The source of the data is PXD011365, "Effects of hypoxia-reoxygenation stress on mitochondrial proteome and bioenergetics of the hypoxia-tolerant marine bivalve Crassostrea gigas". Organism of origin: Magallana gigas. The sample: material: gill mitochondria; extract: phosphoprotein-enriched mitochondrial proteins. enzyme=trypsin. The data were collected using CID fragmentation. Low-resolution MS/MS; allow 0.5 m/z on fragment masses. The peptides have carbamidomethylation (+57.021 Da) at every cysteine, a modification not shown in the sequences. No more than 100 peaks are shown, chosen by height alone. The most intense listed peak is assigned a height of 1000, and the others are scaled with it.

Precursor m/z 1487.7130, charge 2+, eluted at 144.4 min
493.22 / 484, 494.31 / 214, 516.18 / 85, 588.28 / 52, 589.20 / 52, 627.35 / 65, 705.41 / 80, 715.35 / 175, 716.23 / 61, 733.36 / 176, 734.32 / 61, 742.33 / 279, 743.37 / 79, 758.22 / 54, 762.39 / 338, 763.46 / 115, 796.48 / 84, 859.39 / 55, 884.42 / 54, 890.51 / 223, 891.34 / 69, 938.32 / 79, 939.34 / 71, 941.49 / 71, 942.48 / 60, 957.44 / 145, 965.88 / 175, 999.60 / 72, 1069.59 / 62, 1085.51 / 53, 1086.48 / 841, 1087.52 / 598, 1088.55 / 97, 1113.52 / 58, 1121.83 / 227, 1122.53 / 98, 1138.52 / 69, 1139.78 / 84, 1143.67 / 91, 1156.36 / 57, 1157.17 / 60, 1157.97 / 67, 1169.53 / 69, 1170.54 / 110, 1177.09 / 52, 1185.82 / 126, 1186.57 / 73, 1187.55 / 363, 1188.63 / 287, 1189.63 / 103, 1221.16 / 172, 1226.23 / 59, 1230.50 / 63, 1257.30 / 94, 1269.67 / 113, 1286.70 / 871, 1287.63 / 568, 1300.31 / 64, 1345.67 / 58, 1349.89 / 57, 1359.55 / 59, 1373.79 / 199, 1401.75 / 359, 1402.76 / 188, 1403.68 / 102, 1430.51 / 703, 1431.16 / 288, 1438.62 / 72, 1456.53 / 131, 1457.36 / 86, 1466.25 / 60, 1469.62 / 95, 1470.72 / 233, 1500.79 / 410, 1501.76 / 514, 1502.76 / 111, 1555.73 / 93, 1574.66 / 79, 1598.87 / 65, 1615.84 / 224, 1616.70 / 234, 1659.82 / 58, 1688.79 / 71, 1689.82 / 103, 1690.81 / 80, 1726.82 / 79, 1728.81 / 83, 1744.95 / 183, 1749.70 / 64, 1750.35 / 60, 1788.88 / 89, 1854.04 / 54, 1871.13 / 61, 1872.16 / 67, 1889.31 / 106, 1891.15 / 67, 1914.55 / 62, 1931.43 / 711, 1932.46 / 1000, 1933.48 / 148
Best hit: DIFSAAGAPVDWEDVDVTPVKGPDGNFR
Confidence: firm
Lower-ranked matches: none
Mods: none | Cleavages seen: 17 of 27 | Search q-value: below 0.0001 | Neutral mass: 2973.411 Da
Ion assignments:
y4 493.22
y4 isotope 494.31
b5-H2O 516.18
b6-NH3 588.28
y6 or a8 705.41
b8-H2O 715.35
b8-H2O isotope 716.23
b8 733.36
b8 isotope 734.32
y7 762.39
y7 isotope 763.46
y8 890.51
y8 isotope 891.34
y10-NH3 1069.59
y10 1086.48
y10 isotope 1087.52
y20²⁺ 1121.83
y21²⁺ 1157.17
y11-H2O 1169.53
y11-NH3 1170.54
y22²⁺ 1185.82
y11 1187.55
y11 isotope 1188.63
y23²⁺ 1221.16
b12 1230.50
y12-NH3 1269.67
y12 1286.70
y12 isotope 1287.63
y25²⁺ 1300.31
b13 1359.55
y26²⁺ 1373.79
y13 1401.75
y13 isotope 1402.76
y27²⁺ 1430.51
y14 1500.79
b15-H2O 1555.73
y15-NH3 1598.87
y15 1615.84
y15 isotope 1616.70
b16 1688.79
y16-H2O 1726.82
y16 1744.95